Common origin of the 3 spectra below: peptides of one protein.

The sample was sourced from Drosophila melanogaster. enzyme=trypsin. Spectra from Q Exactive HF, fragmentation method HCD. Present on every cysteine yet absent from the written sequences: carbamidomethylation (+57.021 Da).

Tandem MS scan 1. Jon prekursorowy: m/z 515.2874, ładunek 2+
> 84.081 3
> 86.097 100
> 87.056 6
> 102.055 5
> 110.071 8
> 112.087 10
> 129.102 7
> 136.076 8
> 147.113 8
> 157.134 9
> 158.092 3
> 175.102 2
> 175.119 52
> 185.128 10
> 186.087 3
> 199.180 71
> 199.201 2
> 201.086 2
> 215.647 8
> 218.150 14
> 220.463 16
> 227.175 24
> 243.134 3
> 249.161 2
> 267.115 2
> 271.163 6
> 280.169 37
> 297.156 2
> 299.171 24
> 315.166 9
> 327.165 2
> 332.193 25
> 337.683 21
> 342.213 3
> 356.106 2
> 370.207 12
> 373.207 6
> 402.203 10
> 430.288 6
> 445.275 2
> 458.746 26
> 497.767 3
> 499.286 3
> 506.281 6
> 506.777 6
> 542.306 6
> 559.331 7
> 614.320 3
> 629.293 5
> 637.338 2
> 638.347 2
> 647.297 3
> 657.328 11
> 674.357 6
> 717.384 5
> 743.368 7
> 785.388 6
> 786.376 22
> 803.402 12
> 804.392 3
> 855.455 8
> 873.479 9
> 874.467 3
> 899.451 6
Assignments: 86.097 L/I immonium, 102.055 E immonium, 112.087 R-NH3 immonium, 158.092 y1-NH3, 175.119 y1, 199.180 a2, 227.175 b2, 243.134 int. LE, 271.163 y4-H2O++, 280.169 y4++, 337.683 y5++, 402.203 y6++, 430.288 y3, 458.746 y7++, 506.281 precursor-H2O++, 506.777 precursor-NH3++, 542.306 y4-NH3, 559.331 y4, 657.328 y5-NH3, 674.357 y5, 785.388 y6-H2O, 786.376 y6-NH3, 803.402 y6, 855.455 b7, 899.451 y7-NH3
Possible identities:
1. LLEDEVRR, probability 99%

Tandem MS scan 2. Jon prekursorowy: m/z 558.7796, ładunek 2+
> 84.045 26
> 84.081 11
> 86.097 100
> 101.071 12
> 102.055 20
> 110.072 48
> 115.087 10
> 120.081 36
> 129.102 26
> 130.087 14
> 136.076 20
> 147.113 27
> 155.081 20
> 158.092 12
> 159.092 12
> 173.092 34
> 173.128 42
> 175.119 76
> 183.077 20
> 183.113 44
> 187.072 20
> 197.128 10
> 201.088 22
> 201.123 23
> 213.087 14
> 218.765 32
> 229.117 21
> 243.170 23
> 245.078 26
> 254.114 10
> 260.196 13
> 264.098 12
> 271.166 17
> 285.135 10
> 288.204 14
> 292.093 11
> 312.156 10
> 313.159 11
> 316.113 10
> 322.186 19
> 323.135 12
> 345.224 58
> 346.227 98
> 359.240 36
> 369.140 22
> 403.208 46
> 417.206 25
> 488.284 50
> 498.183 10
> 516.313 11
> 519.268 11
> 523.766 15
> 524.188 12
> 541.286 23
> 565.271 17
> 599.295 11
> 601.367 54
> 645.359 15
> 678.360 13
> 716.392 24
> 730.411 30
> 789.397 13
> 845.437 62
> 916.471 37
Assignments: 84.045 E-H2O immonium, 86.097 L/I immonium, 102.055 a1, 158.092 y1-NH3, 173.092 a2, 175.119 y1, 183.077 b2-H2O, 201.088 b2, 254.114 b3-H2O, 288.204 y2, 316.113 int. ADE, 359.240 y3, 369.140 b4-H2O, 488.284 y4, 498.183 b5-H2O, 601.367 y5, 730.411 y6, 845.437 y7, 916.471 y8
Possible identities:
1. EAADELEALR, probability 99%

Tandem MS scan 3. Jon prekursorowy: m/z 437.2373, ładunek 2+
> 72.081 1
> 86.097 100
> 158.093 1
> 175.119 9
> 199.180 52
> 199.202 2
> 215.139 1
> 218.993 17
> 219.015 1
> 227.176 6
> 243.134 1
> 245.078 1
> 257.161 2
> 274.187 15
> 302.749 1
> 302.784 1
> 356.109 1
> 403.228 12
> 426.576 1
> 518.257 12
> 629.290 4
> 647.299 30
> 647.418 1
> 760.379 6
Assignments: 72.081 V immonium, 86.097 L/I immonium, 158.093 y1-NH3, 175.119 y1, 199.180 a2, 215.139 int. LE-CO, 227.176 b2, 243.134 int. LE, 245.078 int. ED, 257.161 y2-NH3, 274.187 y2, 403.228 y3, 518.257 y4, 629.290 y5-H2O, 647.299 y5, 760.379 y6
Possible identities:
1. LLEDEVR, probability 99%

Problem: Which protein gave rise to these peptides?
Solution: NADH dehydrogenase [ubiquinone] 1 beta subcomplex subunit 5, mitochondrial (ND-SGDH, Q9VTU2).

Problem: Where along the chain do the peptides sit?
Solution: LLEDEVR (142-148), LLEDEVRR (142-149), EAADELEALR (175-184).

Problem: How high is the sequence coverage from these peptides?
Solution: That is 18 of 186 residues, so 10%.